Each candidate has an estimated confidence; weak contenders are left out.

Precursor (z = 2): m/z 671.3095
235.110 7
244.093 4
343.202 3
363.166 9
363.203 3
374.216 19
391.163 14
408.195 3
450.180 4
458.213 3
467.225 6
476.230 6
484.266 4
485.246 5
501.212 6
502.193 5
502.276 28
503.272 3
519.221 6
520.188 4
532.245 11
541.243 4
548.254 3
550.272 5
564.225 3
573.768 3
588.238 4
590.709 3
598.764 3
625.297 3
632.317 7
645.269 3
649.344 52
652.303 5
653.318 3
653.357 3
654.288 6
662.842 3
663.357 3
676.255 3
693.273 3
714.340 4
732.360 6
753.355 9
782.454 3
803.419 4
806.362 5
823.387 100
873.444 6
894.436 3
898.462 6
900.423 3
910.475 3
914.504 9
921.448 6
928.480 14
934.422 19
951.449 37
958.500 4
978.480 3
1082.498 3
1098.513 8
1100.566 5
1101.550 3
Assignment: GADFQC(+71.04)FQQAR, probability 0.99
Formula: C57H84N18O18S
Bond coverage: 6 of 10
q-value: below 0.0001
Neutral mass: 1340.604 Da
Order not shown by the fragments: G1-D3, Q9-R11
Marked peaks: 823.39: y_6, 649.34: y_5, 951.45: y_7, 502.28: y_4, 934.42: y_7-NH3, 374.22: y_3, 391.16: b_4, 363.17: a_4, 1098.51: y_8, 632.32: y_5-NH3, 519.22: b_5, 501.21: b_5-H2O, 476.23: y_7^2, 502.19: b_5-NH3, 806.36: y_6-NH3, 485.25: y_4-NH3, 450.18: int(FQC(+71.04)), 541.24: y_8-NH3^2, 244.09: b_3, 484.27: y_4-H2O, 598.76: y_9-NH3^2, 693.27: b_6

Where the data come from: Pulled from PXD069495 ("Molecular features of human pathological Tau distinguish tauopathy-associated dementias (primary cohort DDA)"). Source species: Homo sapiens. Experimental condition: material: cerebral cortex; clinical group: Alzheimer disease; extract: sarkosyl-insoluble fraction. Digestion protease: trypsin. Source instrument: timsTOF Pro.